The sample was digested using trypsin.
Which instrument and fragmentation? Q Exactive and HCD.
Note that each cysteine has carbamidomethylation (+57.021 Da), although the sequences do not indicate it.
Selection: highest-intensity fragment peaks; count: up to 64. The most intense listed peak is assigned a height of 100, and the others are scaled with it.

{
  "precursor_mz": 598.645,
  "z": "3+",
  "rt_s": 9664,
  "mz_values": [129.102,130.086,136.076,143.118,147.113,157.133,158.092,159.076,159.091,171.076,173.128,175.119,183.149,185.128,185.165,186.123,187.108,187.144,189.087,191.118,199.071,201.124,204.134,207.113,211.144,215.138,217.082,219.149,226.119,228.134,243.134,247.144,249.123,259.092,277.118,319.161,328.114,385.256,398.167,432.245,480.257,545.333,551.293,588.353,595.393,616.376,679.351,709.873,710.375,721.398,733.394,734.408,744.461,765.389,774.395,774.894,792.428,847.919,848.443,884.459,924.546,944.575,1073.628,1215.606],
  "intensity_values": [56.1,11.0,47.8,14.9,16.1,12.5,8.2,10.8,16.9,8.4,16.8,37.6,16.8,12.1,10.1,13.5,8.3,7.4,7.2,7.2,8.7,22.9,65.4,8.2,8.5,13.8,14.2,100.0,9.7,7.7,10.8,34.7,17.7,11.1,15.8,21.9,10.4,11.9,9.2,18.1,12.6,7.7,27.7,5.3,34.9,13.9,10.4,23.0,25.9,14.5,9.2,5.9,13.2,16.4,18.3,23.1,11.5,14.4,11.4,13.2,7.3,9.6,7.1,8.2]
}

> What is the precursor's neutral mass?
The calculation (m/z − 1.00728) × 3 returns 1792.913 Da.

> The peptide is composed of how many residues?
Its length is 16 residues.

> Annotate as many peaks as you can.
147.113 y1; 204.134 y2; 319.161 y3; 432.245 y4; 545.333 y5; 744.461 y7; 944.575 y9; 1073.628 y10; 709.873 y13^2; 774.395 y14^2; 247.144 b2; 129.102 y1-H2O; 130.086 y1-NH3; 186.123 y2-H2O; 187.108 y2-NH3; 765.389 y14-H2O^2; 219.149 a2; 710.375 y13^2 iso1; 774.894 y14^2 iso1

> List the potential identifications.
VFESEEESLKAILDGK
Certainty: confident

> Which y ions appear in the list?
y1, y2, y3, y4, y5, y7, y9, y10, y13 and y14.

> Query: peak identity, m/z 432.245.
The ion y4 gives the peak at m/z 432.245; it corresponds to the last 4 residues (LDGK), charge 1+.

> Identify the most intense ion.
The ion a2 gives the peak at m/z 219.149; it corresponds to the first 2 residues (VF), charge 1+, minus CO.